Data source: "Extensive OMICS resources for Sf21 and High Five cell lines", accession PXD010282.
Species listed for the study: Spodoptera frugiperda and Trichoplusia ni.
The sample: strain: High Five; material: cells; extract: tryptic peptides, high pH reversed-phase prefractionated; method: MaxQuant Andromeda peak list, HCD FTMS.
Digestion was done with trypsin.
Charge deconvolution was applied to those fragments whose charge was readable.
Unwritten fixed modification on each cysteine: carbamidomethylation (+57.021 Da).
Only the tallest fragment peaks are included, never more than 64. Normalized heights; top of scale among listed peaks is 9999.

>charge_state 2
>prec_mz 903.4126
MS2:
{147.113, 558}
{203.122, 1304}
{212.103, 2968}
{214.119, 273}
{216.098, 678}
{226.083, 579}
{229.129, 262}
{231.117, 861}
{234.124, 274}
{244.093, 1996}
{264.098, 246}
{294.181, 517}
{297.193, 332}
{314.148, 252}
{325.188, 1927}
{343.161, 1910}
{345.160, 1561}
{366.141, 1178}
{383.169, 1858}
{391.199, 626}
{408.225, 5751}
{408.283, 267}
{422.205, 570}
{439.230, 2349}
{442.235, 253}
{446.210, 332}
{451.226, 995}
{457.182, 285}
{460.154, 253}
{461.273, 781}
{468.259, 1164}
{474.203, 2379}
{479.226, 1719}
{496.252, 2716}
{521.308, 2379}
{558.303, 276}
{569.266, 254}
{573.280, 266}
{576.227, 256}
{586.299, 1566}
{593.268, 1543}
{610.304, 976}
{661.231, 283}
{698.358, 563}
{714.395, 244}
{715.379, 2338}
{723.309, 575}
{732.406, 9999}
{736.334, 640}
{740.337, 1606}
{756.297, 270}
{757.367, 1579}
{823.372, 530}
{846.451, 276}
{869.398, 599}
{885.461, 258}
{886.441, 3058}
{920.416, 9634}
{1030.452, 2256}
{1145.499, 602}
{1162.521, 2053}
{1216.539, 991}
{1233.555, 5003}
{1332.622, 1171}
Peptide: MVNEVANQPSCDNSIK
Est. probability: 0.99
Chemical formula: C72H120N22O28S2
Matched intensity: 36%
Backbone bonds with an ion: 10 of 15
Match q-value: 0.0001
Source protein: Eukaryotic translation initiation factor 4 gamma 3 isoform X1 (LOC113495640, A0A7E5VPR5)
Location: 382-397
Protein's organism: Trichoplusia ni
Precursor neutral mass: 1804.811 Da
Order taken from the database: M1-V2, N7-Q8, C11-D12, N13-I15
Ion assignments: 147.11 (y_1+) | 203.12 (a_2+) | 231.12 (b_2+) | 314.15 (ANQ internal) | 343.16 (VNE internal) | 345.16 (b_3+) | 446.21 (a_4+) | 460.15 (PSCD internal) | 461.27 (y_4+) | 474.20 (b_4+) | 661.23 (PSCDNS internal) | 736.33 (y_6+) | 740.34 (b_7-H2O+) | 823.37 (y_7+) | 920.42 (y_8+) | 1145.50 (y_10-NH3+) | 1162.52 (y_10+) | 1216.54 (y_11-NH3+) | 1233.56 (y_11+) | 1332.62 (y_12+)